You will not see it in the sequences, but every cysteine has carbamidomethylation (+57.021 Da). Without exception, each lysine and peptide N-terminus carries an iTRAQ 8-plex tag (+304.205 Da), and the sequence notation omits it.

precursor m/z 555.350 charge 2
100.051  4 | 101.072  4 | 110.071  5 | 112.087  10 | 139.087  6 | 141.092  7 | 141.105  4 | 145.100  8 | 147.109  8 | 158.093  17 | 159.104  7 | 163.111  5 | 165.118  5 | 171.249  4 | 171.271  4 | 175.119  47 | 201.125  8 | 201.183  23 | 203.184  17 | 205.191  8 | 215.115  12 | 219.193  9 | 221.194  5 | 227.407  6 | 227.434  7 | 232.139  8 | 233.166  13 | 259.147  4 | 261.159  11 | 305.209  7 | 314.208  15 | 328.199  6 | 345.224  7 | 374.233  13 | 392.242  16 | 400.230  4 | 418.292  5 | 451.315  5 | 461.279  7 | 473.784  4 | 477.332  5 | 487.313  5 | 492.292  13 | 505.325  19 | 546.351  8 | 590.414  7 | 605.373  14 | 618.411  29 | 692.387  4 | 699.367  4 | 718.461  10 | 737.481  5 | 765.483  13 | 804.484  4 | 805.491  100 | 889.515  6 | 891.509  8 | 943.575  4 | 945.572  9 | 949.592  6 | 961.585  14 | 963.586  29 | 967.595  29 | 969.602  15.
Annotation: imm(R-NH3) = 112.087, y1-NH3 = 158.093, y1 = 175.119, y2-NH3 = 215.115, y2 = 232.139, intact tag = 305.209, y3-NH3 = 328.199, y3 = 345.224, b1 = 392.242, a2 = 477.332, b2-H2O = 487.313, y4 = 492.292, b2 = 505.325, parent-H2O^2+ = 546.351, a3 = 590.414, y5 = 605.373, b3 = 618.411, y6 = 718.461, a4 = 737.481, b4 = 765.483
Matches: {"SLLFIGR": 0.95}
Measured neutral mass: 1108.685 Da

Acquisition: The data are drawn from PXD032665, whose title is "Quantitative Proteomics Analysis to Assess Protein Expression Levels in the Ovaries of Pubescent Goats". The specimen is from Capra hircus. Experimental condition: strain: Anhui white goat; material: ovary; itraq mix: prepubertal and pubertal ovaries. Protease for the digest: trypsin. Tandem mass spectra were obtained on Q Exactive HF.